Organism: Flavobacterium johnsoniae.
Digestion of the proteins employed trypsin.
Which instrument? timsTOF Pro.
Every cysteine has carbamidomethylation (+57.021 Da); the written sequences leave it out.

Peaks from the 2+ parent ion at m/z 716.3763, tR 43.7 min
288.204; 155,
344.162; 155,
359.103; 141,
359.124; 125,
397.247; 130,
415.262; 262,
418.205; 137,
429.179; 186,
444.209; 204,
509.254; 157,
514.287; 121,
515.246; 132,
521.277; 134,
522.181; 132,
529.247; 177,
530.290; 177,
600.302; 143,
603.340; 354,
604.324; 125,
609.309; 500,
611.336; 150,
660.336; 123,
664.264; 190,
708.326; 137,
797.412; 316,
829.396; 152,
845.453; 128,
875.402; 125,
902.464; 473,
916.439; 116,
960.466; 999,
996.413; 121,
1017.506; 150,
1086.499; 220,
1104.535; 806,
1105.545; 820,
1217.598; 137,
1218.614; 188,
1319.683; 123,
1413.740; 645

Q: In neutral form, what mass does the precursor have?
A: The calculation (m/z − 1.00728) × 2 returns 1430.738 Da.

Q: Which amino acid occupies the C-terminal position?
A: R, that is, arginine.

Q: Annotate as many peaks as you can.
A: y2 +LR 288.20 | y5 +SEV 603.34 | y7 +QN 845.45 | y8 +G 902.46 | y9 +D 1017.51 | y9^2 509.25 | y10 +S 1104.54 | y11 +I 1217.60 | y11^2 609.31 | b4 415.26 | b5 +D 530.29 | b8 +GQN 829.40 | b9 +S 916.44 | y10-18 1086.50 | y11-18^2 600.30 | b4-18 397.25 | y10 M+1 1105.55

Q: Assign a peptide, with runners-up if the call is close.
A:
  ITISDGQNSEVLR, 0.99

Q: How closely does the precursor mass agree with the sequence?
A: Error in ppm: +1.1 (calculated m/z 716.3755).

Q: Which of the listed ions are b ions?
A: b4, b5, b8 and b9.

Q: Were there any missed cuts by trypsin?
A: Count: 0.

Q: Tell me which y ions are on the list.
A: y2, y5, y7, y8, y9, y10 and y11.